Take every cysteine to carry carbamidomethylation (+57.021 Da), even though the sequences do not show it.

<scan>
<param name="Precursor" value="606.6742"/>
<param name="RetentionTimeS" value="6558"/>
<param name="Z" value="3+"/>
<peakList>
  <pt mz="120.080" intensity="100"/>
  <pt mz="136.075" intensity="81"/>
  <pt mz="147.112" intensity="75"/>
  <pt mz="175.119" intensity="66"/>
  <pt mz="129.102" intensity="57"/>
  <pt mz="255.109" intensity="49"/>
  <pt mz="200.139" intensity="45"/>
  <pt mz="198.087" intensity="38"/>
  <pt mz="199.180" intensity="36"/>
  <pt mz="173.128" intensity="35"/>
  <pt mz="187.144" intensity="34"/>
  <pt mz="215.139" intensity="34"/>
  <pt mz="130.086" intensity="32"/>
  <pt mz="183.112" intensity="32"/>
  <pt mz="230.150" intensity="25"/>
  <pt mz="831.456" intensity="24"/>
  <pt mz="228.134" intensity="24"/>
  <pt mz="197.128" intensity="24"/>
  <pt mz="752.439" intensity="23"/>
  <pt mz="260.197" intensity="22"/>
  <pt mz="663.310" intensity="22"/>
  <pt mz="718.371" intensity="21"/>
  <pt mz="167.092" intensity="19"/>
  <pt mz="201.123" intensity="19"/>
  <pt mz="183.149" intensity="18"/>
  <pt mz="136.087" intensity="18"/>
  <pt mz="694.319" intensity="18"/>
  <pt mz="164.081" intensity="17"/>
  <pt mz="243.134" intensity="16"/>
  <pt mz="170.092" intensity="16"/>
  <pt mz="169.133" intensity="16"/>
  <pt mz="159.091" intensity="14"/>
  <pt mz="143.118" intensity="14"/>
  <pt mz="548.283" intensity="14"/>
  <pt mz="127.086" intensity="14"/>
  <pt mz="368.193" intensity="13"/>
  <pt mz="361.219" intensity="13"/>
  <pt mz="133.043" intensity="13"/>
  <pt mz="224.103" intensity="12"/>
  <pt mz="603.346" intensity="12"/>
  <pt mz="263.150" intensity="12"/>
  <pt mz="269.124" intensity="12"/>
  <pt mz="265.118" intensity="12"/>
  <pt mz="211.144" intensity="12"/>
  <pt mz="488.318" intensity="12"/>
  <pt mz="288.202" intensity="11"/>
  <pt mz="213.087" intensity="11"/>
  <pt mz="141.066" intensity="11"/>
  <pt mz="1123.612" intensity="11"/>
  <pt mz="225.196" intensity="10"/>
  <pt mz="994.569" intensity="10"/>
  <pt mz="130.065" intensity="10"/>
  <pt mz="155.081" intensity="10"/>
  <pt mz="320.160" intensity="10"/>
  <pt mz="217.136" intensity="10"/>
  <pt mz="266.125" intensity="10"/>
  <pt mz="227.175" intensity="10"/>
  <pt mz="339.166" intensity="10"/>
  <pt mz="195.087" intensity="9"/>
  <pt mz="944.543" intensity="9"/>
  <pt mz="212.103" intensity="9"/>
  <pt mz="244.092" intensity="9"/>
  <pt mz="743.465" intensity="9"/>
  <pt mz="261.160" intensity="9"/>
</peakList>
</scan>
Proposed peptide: (+26.02)-NGGLITLEELHQQVLK [strong]
Calculated mass: 1817.0047 Da; Intensity explained: 27%; Cleavages seen: 9 of 15; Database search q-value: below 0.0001; Neutral mass: 1817.001 Da
Explained peaks:
129.102	y1-H2O+
130.086	y1-NH3+
141.066	b1+
147.112	y1+
170.092	a2+
198.087	b2+
228.134	internal-GGL
255.109	b3+
260.197	y2+
368.193	b4+
752.439	y6+
994.569	y8+
1123.612	y9+

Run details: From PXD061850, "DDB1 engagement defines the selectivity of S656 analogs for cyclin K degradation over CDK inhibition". Derived from Homo sapiens. The study characterises S656, a molecular glue degrader that drives CRL4-dependent degradation of cyclin K, found in a phenotypic screen of primary acute myeloid leukemia specimens. Whole-proteome mass spectrometry compared OCI-AML5 cells treated for 5 hours with 8 µM S656 or DMSO vehicle in biological triplicate. The sample: strain: OCI-AML5; material: cells. Proteins were subjected to digestion with trypsin. Run on Q Exactive HF, fragmented with HCD.